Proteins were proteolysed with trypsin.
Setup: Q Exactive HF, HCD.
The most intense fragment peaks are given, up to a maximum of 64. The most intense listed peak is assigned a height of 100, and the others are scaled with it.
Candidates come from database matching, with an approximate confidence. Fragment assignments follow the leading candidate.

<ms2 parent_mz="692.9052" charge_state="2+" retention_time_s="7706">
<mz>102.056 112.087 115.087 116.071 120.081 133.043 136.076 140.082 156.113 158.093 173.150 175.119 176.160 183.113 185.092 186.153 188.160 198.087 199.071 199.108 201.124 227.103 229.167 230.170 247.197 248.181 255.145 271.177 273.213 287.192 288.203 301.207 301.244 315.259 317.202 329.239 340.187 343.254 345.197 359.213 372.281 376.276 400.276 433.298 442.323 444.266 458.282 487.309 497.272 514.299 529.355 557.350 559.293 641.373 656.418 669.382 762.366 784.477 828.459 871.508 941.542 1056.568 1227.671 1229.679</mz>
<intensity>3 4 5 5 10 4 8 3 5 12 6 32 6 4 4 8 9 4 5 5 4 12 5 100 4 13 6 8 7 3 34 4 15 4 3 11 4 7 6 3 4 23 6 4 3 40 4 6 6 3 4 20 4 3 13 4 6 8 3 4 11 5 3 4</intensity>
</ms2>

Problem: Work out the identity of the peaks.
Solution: 102.056 immonium E, 112.087 immonium R-NH3, 158.093 y1-NH3+, 175.119 y1+, 230.170 intact tag, 271.177 y2-NH3+, 288.203 y2+, 301.244 a1+, 329.239 b1+, 340.187 PEL internal, 444.266 b2+, 497.272 y4-NH3+, 514.299 y4+, 529.355 a3+, 557.350 b3+, 656.418 b4+, 784.477 b5+, 828.459 y7+, 871.508 b6+, 941.542 y8+, 1056.568 y9+

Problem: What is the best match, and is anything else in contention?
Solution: [TMT6plex]-VDLVQSPELR
How sure: 99%

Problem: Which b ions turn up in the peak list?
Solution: b1, b2, b3, b4, b5 and b6.

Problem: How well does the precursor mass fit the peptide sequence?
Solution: The calculated value is m/z 692.9035, and the resulting error is +2.4 ppm.